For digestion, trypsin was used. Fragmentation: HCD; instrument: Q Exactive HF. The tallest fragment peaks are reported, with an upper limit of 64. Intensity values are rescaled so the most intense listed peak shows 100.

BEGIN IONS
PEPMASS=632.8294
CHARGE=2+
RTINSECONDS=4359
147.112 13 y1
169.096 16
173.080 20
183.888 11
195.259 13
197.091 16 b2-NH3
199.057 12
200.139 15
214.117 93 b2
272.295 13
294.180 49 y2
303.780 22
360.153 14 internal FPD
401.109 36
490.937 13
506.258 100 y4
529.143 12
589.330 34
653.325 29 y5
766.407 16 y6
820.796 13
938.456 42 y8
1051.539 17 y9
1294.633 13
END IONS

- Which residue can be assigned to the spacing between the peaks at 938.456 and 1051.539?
  They sit 113.083 apart, and that matches leucine or isoleucine (L/I) (residue mass 113.084).

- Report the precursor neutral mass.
  1263.644 Da, which is the difference m/z − 1.00728 multiplied by 2.

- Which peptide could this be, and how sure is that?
  VNLGDIFPDFK
Estimated probability: 0.99

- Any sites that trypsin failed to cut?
  There are none.